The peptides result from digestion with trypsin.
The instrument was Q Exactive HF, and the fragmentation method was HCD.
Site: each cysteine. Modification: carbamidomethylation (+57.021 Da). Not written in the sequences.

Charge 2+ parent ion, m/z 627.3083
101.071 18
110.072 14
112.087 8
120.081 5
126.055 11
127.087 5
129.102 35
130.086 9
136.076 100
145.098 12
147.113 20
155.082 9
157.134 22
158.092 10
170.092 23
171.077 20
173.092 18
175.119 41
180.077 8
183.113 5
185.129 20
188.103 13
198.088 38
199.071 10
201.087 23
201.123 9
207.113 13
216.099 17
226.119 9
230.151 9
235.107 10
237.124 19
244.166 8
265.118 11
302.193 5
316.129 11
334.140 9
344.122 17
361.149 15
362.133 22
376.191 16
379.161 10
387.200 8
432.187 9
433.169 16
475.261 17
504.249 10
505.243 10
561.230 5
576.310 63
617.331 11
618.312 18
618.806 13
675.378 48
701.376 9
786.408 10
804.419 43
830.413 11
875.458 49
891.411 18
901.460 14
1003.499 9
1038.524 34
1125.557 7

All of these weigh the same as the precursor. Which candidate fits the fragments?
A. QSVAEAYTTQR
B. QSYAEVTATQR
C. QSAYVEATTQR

Option B, QSYAEVTATQR. b and y ions that find a matching peak: 4 for A, 10 for B and 6 for C.

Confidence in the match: confident
Ion assignments: 175.12 is y1+, 475.26 is y4+, 576.31 is y5+, 675.38 is y6+, 804.42 is y7+, 875.46 is y8+, 1038.52 is y9+, 1125.56 is y10+, 216.10 is b2+, 379.16 is b3+, 158.09 is y1-NH3+, 387.20 is y3-NH3+, 786.41 is y7-H2O+, 198.09 is b2-H2O+, 199.07 is b2-NH3+, 361.15 is b3-H2O+, 362.13 is b3-NH3+, 432.19 is b4-H2O+, 433.17 is b4-NH3+, 561.23 is b5-H2O+, 101.07 is a1+, 188.10 is a2+, 145.10 is internal TA-CO, 155.08 is internal TA-H2O, 173.09 is internal TA, 183.11 is internal VT-H2O, 201.09 is internal AE, 201.12 is internal VT, 207.11 is internal YA-CO, 235.11 is internal YA, 112.09 is Imm-R-NH3, 136.08 is Imm-Y